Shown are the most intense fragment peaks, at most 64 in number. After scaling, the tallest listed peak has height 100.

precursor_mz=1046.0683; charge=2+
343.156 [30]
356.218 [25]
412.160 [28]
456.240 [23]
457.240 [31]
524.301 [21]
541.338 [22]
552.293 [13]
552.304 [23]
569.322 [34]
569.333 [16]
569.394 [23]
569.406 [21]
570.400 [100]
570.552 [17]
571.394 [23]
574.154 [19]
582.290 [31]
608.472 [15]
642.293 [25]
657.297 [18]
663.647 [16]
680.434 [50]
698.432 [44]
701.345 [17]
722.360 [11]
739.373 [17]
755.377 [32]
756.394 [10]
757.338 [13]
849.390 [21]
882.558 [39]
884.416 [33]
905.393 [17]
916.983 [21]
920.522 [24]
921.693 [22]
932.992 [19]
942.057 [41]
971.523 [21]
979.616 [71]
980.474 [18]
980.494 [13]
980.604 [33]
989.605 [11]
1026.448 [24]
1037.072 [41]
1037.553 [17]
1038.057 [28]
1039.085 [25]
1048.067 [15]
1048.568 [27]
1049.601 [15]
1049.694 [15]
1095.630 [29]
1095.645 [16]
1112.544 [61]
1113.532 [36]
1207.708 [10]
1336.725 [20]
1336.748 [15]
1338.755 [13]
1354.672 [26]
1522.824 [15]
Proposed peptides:
* LLENVGEELDPALEPVLLK 99%
Modified residues: none
Molecular formula: C95H159N21O31
Calculated mass: 2090.1511 Da
Error: -13.9 ppm
Matched intensity: 39%
Cleavages seen: 9 of 18
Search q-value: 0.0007
Observed mass: 2090.122 Da
Peptide ends: one end was not made by the enzyme
Labelled peaks:
- ENV internal, 343.16
- b3, 356.22
- LENV internal, 456.24
- b5-NH3, 552.30
- b5, 569.33
- y5, 569.41
- y6-H2O, 680.43
- y6, 698.43
- b7, 755.38
- y8, 882.56
- b8, 884.42
- y17++, 932.99
- y9, 979.62
- b9-NH3, 980.49
- prec-H2O++, 1037.07
- prec-NH3++, 1037.55
- prec-NH3++ isotope, 1038.06
- b10, 1112.54
- y11, 1207.71
- y12, 1336.75
- y14, 1522.82

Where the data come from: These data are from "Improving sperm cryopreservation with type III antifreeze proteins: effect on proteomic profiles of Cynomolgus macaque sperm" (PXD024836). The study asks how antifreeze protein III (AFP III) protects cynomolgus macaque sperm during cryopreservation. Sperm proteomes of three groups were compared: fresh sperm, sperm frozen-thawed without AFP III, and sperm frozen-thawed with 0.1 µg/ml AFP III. Recorded for this sample: organism: Macaca fascicularis; material: sperm. Digestion was done with trypsin. MS/MS acquired on timsTOF Pro.